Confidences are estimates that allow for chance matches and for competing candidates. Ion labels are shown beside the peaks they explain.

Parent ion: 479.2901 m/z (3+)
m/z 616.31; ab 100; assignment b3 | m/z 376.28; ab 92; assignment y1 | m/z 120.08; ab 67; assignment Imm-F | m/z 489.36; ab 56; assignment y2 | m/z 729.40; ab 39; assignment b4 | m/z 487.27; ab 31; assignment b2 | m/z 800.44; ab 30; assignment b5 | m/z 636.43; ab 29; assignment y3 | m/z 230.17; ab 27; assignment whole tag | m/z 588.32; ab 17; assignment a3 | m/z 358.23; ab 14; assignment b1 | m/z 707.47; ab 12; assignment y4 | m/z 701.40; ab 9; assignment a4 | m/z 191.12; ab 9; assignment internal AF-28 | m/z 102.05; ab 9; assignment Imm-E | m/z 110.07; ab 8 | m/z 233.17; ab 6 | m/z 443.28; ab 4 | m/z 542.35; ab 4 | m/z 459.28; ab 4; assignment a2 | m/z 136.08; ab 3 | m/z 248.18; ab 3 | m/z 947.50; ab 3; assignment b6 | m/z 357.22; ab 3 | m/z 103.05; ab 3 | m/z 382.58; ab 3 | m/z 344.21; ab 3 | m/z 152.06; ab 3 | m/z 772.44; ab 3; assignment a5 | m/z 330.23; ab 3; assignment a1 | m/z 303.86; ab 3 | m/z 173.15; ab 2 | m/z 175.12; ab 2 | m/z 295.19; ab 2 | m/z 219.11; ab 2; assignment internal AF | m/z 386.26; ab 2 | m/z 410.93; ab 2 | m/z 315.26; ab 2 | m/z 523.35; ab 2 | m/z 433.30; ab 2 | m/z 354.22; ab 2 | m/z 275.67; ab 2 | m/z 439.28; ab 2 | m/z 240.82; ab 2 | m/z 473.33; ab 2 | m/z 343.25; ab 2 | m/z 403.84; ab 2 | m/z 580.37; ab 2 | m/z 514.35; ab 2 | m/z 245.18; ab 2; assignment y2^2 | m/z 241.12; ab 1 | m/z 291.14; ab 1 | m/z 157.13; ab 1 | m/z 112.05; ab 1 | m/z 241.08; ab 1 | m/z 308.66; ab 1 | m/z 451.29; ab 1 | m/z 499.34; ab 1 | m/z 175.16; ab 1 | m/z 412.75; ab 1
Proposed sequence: (tmt)-QEEIAFLK(tmt)
Match confidence: secure, 99%
PTMs: a TMT 6/10/11-plex tag on the N-terminus and a TMT 6/10/11-plex tag on K8
Bond coverage: 7 of 7
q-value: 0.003
Neutral mass: 1434.848 Da
Specificity: one end was not made by the enzyme

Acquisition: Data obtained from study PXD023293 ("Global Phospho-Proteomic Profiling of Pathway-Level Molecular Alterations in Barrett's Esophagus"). The sample derives from Homo sapiens. The sample: material: esophageal biopsy; multiplexed: Barrett's esophagus, paired adjacent normal and non-Barrett's control biopsies. Proteolysis: trypsin. Instrument for these spectra: Q Exactive HF-X. Fragment peaks have been charge-reduced to 1+ wherever their charge could be determined.